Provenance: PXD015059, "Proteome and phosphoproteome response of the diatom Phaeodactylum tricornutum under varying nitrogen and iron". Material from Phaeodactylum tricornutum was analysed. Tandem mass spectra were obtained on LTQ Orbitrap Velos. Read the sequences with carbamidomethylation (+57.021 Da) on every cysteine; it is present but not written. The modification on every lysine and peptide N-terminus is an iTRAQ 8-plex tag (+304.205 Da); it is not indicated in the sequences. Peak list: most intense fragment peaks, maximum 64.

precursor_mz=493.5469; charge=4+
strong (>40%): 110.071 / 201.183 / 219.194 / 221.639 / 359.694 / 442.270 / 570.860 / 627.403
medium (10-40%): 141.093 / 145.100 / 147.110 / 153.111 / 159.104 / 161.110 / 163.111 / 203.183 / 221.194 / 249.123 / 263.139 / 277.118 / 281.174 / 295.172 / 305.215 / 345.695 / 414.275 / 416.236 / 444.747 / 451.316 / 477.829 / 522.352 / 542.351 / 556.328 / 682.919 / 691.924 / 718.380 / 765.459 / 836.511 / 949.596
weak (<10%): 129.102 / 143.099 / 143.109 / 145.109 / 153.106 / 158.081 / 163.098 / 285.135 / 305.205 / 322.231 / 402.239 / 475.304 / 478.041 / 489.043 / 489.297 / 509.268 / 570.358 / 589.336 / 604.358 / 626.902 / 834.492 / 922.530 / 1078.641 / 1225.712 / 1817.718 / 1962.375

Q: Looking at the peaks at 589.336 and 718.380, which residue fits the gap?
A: Delta = 129.044; match: glutamate (E) (residue mass 129.043).

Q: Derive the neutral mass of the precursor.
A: The value is 1970.158 Da, the product of (m/z − 1.00728) and 4.

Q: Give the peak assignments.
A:
ion	m/z
y1	451.316
y2	522.352
y3++	477.829
y4++	542.351
y5++	570.860
y6++	627.403
y7++	691.924
y8++	765.459
b1	442.270
b1++	221.639
b2	589.336
b2++	295.172
b3	718.380
b3++	359.694
b4++	416.236
b5++	444.747
b6++	509.268
y7-H2O++	682.919
a1	414.275
precursor-H2O++++	489.043
precursor-NH3++++	489.297
int FE-CO	249.123
int FE	277.118
imm(H)	110.071
tag ion	305.215

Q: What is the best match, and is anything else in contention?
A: HFELGEKAK
Est. probability: 0.99
Close rivals: none close